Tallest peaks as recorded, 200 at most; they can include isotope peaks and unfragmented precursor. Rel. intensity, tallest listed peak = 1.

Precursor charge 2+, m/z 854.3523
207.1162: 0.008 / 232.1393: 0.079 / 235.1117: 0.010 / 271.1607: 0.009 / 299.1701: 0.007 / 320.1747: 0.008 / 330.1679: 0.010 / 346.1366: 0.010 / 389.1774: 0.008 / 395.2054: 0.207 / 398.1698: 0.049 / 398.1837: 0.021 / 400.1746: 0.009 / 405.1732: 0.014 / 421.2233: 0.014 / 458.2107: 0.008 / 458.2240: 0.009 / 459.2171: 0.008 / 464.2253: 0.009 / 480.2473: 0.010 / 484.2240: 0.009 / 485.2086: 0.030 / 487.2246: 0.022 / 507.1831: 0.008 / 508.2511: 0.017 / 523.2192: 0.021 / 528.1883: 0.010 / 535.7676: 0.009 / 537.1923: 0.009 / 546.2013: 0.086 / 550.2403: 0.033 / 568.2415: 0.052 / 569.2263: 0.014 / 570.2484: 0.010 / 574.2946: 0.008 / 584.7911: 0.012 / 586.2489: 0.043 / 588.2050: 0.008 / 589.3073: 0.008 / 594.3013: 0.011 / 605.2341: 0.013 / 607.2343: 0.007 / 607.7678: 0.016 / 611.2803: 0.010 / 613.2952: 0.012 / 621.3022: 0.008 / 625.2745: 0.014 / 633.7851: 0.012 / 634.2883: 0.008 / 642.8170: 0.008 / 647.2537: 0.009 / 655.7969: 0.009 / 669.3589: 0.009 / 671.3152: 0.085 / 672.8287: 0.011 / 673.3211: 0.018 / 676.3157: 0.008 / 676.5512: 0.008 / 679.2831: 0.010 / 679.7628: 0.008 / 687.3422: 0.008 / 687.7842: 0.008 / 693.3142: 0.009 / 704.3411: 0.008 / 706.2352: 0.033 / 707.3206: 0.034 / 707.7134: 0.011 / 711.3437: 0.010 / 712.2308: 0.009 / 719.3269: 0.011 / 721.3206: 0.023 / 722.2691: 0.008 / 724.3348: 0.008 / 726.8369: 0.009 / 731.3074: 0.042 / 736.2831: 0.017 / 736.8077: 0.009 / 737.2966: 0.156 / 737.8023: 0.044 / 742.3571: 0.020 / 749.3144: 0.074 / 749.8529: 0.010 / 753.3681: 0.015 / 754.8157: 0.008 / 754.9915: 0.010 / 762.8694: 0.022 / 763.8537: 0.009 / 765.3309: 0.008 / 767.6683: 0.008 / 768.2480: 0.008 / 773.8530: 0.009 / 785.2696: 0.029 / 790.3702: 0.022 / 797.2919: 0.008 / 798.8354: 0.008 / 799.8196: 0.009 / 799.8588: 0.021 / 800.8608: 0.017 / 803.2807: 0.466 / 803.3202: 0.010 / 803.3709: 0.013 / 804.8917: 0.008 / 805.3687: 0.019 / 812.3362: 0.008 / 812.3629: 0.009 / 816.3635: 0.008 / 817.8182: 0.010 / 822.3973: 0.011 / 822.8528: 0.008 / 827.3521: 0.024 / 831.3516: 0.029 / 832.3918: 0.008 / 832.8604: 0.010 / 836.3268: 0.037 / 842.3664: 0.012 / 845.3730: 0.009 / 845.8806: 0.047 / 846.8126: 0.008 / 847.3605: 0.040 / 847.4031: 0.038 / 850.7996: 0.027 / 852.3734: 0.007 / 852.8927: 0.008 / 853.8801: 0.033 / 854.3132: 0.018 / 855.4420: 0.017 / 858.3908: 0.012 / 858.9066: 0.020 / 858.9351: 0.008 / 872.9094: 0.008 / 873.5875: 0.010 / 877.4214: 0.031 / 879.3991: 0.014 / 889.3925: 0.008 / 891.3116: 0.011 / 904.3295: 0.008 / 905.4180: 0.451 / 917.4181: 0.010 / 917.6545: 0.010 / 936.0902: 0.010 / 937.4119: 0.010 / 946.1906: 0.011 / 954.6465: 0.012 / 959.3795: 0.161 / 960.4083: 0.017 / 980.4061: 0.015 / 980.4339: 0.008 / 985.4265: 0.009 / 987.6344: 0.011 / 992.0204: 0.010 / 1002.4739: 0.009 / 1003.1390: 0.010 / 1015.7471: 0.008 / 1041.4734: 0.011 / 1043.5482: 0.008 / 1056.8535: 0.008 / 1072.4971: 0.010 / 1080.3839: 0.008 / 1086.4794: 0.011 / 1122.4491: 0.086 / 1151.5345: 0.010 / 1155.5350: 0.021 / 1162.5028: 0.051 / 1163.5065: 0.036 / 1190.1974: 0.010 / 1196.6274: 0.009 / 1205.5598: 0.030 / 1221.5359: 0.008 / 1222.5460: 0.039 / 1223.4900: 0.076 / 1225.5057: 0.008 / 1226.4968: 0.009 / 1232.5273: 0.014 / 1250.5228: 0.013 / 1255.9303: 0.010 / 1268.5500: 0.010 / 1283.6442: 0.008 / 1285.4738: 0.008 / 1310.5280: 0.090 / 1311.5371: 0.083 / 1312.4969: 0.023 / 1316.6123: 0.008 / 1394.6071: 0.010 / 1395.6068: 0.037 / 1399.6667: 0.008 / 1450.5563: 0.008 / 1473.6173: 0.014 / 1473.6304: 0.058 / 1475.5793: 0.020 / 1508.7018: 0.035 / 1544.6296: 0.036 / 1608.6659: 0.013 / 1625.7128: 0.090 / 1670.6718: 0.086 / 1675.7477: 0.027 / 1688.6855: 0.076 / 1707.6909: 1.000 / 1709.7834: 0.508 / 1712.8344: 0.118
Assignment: YAYSTYRPC(+57.02)C(+47.98)YGR - 90%
Modifications: carbamidomethylation on C9 and trioxidation on C10
Monoisotopic mass: 1706.6817 Da
Intensity explained: 54%
Bond coverage: 11 of 12
Source protein: Keratin associated protein 22-2 (Krtap22-2, J3QNX6)
Protein positions: 50-62
Annotation: 232.1393 (y2), 395.2054 (y3), 546.2013 (y4), 706.2352 (y5), 803.2807 (y6), 959.3795 (y7), 1122.4491 (y8), 1223.4900 (y9), 1310.5280 (y10), 1473.6173 (y11), 737.2966 (y11 2+), 1544.6296 (y12), 235.1117 (b2), 398.1698 (b3), 485.2086 (b4), 586.2489 (b5), 749.3144 (b6), 905.4180 (b7), 1002.4739 (b8), 1162.5028 (b9), 528.1883 (y4-H2O), 647.2537 (y10-NH3 2+), 568.2415 (b5-H2O), 731.3074 (b6-H2O), 985.4265 (b8-NH3), 207.1162 (a2), 721.3206 (a6), 877.4214 (a7), 1707.6909 (parent), 320.1747 (internal YR), 421.2233 (internal TYR), 508.2511 (internal STYR), 737.8023 (y11 2+ 13C), 1163.5065 (b9 13C), 1311.5371 (y10 13C)

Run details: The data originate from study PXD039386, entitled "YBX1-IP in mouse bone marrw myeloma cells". In terms of species, the sample is from Mus musculus. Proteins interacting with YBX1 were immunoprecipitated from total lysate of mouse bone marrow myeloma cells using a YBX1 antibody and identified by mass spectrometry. Sample conditions: material: bone marrow myeloma cells; treatment: immunoprecipitation with anti-YBX1 antibody; extract: YBX1 immunoprecipitate, in-gel trypsin digest. Cleavage enzyme: trypsin. The instrument was Q Exactive HF, and the fragmentation method was CID.